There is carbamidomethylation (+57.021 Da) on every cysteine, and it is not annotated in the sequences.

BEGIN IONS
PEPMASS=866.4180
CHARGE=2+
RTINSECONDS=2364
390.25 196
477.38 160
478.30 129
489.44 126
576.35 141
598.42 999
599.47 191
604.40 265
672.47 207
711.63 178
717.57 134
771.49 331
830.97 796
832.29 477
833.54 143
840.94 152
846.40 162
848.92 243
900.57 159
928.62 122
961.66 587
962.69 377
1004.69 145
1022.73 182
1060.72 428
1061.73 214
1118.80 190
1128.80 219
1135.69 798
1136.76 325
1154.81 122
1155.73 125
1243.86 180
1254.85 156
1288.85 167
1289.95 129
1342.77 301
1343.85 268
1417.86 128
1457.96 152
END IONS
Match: SQVEDLVEDLDVDQK (99%)
Chemical formula: C72H118N18O31
Calculated monoisotopic mass: 1730.8210 Da
Mass error: +0.2 ppm
Cleavages seen: 10 of 14
Observed mass: 1730.821 Da
Stretches of unproven order: S1-V3, D5-L6, Q14-K15
Matched peaks:
  961.66 y8
  832.29 y7
  1060.72 y9
  962.69 y8 isotope
  771.49 b7
  1342.77 b12
  1343.85 b12 isotope
  604.40 y5
  1128.80 b10
  1061.73 y9 isotope
  672.47 b6
  390.25 y3
  1243.86 b11
  1288.85 y11
  900.57 b8
  1457.96 b13
  717.57 y6
  1289.95 y11 isotope
  1417.86 y12
  489.44 y4
  1155.73 y10-18

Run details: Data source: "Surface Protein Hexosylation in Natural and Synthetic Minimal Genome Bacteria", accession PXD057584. The study covers Mycoplasmoides genitalium G37 and Mycoplasma mycoides subsp. capri str. GM12. Sample details: strain: JCVI-Syn3A; material: membrane-enriched cell fraction; genotype: synthetic minimal genome; medium: SP4 medium with 3 mg/mL maltose; time: stationary phase; extract: trypsin/Lys-C digest, C18 cleanup. The protease used was trypsin. Tandem mass spectra were obtained on LTQ Orbitrap Velos Pro. Fragment tolerance: 0.5 m/z.